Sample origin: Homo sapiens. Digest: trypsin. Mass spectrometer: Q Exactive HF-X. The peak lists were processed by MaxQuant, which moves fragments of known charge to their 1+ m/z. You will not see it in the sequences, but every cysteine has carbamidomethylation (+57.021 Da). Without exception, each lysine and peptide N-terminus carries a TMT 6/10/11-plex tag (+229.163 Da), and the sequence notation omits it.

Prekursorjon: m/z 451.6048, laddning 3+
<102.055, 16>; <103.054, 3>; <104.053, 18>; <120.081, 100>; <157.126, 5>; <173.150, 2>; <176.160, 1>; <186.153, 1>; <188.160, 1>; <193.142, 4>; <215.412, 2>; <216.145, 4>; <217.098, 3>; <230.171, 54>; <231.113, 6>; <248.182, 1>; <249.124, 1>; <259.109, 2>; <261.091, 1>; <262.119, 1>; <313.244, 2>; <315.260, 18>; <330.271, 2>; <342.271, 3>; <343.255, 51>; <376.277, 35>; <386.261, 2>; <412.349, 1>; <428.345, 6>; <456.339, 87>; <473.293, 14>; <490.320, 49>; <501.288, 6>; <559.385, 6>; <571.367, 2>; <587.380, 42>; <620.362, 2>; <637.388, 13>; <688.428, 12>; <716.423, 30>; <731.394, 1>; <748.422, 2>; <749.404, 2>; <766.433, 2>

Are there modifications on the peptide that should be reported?
No, none.

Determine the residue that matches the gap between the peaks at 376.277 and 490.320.
Spacing 114.043 -> asparagine (N), residue mass 114.043.

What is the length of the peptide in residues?
Length: 7 residues.

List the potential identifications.
ILMEFNK (firm, 99%)

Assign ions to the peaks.
imm. E at 102.055 | imm. M at 104.053 | imm. F at 120.081 | cleaved tag at 230.171 | ME internal at 261.091 | FN internal at 262.119 | a1 at 315.260 | b1 at 343.255 | y1 at 376.277 | a2 at 428.345 | b2 at 456.339 | y2-NH3 at 473.293 | y2 at 490.320 | a3 at 559.385 | b3 at 587.380 | y3-NH3 at 620.362 | y3 at 637.388 | a4 at 688.428 | b4 at 716.423 | y4-H2O at 748.422 | y4-NH3 at 749.404 | y4 at 766.433

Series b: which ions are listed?
b1, b2, b3 and b4.

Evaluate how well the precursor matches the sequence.
Theoretical m/z 451.6053; mass error -1.0 ppm.